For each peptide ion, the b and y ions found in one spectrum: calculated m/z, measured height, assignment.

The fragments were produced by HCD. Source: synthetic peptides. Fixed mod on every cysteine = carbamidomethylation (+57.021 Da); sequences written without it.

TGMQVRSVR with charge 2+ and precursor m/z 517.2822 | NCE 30
159.076	19	b2
175.119	100	y1
274.187	7	y2
290.117	8	b3
308.698	3	y5²⁺
361.219	23	y3
372.727	4	y6²⁺
418.175	13	b4
430.226	4	b8²⁺
438.248	9	y7²⁺
466.758	15	y8²⁺
673.345	7	b6
760.377	12	b7
859.445	60	b8

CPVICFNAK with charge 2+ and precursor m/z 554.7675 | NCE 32
147.113	77	y1
218.150	10	y2
258.091	40	b2
332.193	10	y3
357.159	86	b3
470.243	23	b4
474.752	43	y8²⁺
479.261	13	y4
639.292	86	y5
752.376	100	y6
851.444	60	y7
948.497	27	y8

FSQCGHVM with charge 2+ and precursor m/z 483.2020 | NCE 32
150.058	24	y1
235.108	52	b2
249.127	19	y2
302.123	4	y5²⁺
359.142	17	b6²⁺
363.166	4	b3
366.152	10	y6²⁺
386.186	37	y3
408.677	4	b7²⁺
409.668	9	y7²⁺
443.207	46	y4
523.197	2	b4
603.238	89	y5
717.277	18	b6
731.296	26	y6
816.346	2	b7
818.328	100	y7

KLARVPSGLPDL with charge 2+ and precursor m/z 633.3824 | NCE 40
132.102	5	y1
242.186	2	b2
247.129	27	y2
313.223	1	b3
333.227	1	b6²⁺
344.182	100	y3
376.742	1	b7²⁺
405.253	6	b8²⁺
457.266	2	y4
461.795	5	b9²⁺
469.325	22	b4
510.322	1	b10²⁺
567.835	1	b11²⁺
568.393	9	b5
665.446	2	b6
752.478	2	b7
809.499	47	b8
922.583	43	b9
953.541	1	y9
1024.579	11	y10
1134.663	4	b11
1137.663	5	y11

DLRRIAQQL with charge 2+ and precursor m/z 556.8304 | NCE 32
132.102	3	y1
229.118	1	b2
260.160	3	y2
271.164	1	b4²⁺
363.224	2	b6²⁺
385.219	1	b3
388.219	1	y3
427.254	4	b7²⁺
442.775	22	y7²⁺
491.283	6	b8²⁺
499.317	100	y8²⁺
541.320	1	b4
725.442	1	b6
728.441	3	y6
853.500	1	b7

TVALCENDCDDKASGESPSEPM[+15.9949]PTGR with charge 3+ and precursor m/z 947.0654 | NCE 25
175.119	2	y1
201.123	75	b2
232.140	7	y2
272.160	100	b3
333.188	1	y3
337.668	19	y6²⁺
385.245	21	b4
402.189	1	y7²⁺
430.241	25	y4
494.232	48	y9²⁺
537.748	22	y10²⁺
545.275	5	b5
577.276	2	y5
630.780	3	y12²⁺
674.318	58	b6
674.329	58	y6
709.814	1	y14²⁺
711.287	1	b12²⁺
746.806	4	b13²⁺
773.862	4	y15²⁺
788.361	2	b7
790.322	4	b14²⁺
803.372	5	y7
818.833	2	b15²⁺
831.375	5	y16²⁺
883.354	5	b16²⁺
888.889	4	y17²⁺
890.404	9	y8
903.388	4	b8
926.870	6	b17²⁺
968.904	9	y18²⁺
975.396	2	b18²⁺
987.456	55	y9
1026.418	9	y19²⁺
1074.488	25	y10
1083.433	24	b20²⁺
1083.439	24	y20²⁺
1147.960	24	y21²⁺
1178.445	2	b10
1203.531	3	y11
1227.976	54	y22²⁺
1260.552	10	y12
1284.518	24	y23²⁺
1293.472	5	b11
1320.036	46	y24²⁺
1347.584	8	y13
1418.622	4	y14
1492.604	3	b13
1546.717	1	y15
1579.636	2	b14
1765.700	3	b16
1852.732	3	b17

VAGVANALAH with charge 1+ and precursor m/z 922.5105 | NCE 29
156.077	75	y1
171.113	4	b2
227.114	79	y2
228.134	25	b3
327.203	21	b4
340.198	71	y3
398.240	31	b5
411.235	60	y4
512.283	26	b6
525.278	59	y5
583.320	100	b7
596.315	60	y6
695.383	9	y7
696.404	79	b8
752.405	44	y8
767.441	63	b9
823.442	13	y9

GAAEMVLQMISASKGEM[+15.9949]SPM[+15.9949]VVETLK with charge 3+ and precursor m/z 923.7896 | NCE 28
129.066	12	b2
147.113	6	y1
200.103	30	b3
260.197	6	y2
329.146	20	b4
361.245	9	y3
460.186	29	b5
559.254	42	b6
589.356	14	y5
672.339	25	b7
740.873	19	y13²⁺
784.389	28	y14²⁺
800.397	12	b8
819.907	20	y15²⁺
863.424	49	y16²⁺
919.966	49	y17²⁺
931.438	15	b9
985.486	62	y18²⁺
1019.544	13	y9
1044.522	12	b10
1049.515	77	y19²⁺
1106.057	100	y20²⁺
1155.591	38	y21²⁺
1221.112	21	y22²⁺
1285.633	18	y23²⁺
1352.644	16	y12

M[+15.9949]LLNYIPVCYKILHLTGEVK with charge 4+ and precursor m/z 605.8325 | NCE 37
147.113	45	y1
246.181	56	y2
261.127	84	b2
374.211	63	b3
375.224	13	y3
432.245	26	y4
488.254	50	b4
505.306	5	y9²⁺
533.293	59	y5
552.976	21	y14³⁺
569.353	9	y10²⁺
646.377	38	y6
650.885	8	y11²⁺
651.317	99	b5
730.900	73	y12²⁺
764.401	11	b6
780.434	28	y13²⁺
783.436	61	y7
828.961	100	y14²⁺
885.503	6	y15²⁺
896.520	52	y8
1009.604	41	y9
1137.699	23	y10
1300.762	14	y11
1460.793	15	y12

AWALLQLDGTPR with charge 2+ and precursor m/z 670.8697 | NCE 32
175.119	7	y1
258.124	80	b2
272.172	20	y2
329.161	100	b3
373.219	6	y3
393.709	2	y7²⁺
430.241	42	y4
442.245	25	b4
450.251	2	y8²⁺
545.268	32	y5
555.329	11	b5
658.352	51	y6
683.388	4	b6
786.410	87	y7
899.495	96	y8
1012.579	50	y9
1083.616	79	y10

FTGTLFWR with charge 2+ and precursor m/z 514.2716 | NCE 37
175.119	29	y1
249.123	15	b2
311.179	1	y4²⁺
361.198	15	y2
407.193	1	b4
508.267	37	y3
520.277	1	b5
621.351	25	y4
722.398	13	y5
779.420	100	y6
880.468	38	y7

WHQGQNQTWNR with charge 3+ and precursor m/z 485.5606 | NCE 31
175.119	18	y1
238.124	2	y3²⁺
255.116	5	b4²⁺
288.648	3	y4²⁺
289.162	37	y2
319.146	3	b5²⁺
324.146	42	b2
352.677	1	y5²⁺
376.167	12	b6²⁺
440.196	8	b7²⁺
452.204	14	b3
475.241	96	y3
490.720	1	b8²⁺
509.226	11	b4
576.289	100	y4
634.798	1	y10²⁺
637.284	29	b5
704.347	17	y5
751.327	12	b6
818.390	8	y6
879.386	4	b7

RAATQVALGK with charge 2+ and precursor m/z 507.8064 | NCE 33
147.113	31	y1
204.134	100	y2
228.146	1	b2
244.166	1	y5²⁺
264.648	9	b5²⁺
299.183	1	b3
314.182	33	b6²⁺
317.218	42	y3
349.701	25	b7²⁺
358.719	1	y7²⁺
388.255	20	y4
394.237	3	y8²⁺
400.230	3	b4
406.243	1	b8²⁺
434.754	1	b9²⁺
487.324	3	y5
528.289	42	b5
615.382	1	y6
627.357	38	b6
698.394	76	b7
716.430	3	y7
787.467	7	y8
811.478	44	b8
858.504	2	y9
868.500	23	b9

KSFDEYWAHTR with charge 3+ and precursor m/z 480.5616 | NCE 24
175.119	4	y1
207.116	21	y3²⁺
216.134	3	b2
242.635	10	y4²⁺
276.167	16	y2
335.675	14	y5²⁺
363.203	1	b3
413.226	51	y3
417.206	14	y6²⁺
478.230	9	b4
478.711	4	b7²⁺
481.728	14	y7²⁺
484.263	75	y4
539.241	13	y8²⁺
582.759	1	b9²⁺
607.272	15	b5
612.775	26	y9²⁺
633.283	1	b10²⁺
656.291	100	y10²⁺
670.342	37	y5
770.336	36	b6
833.405	12	y6
956.415	9	b7
962.448	5	y7
1027.452	5	b8
1077.475	9	y8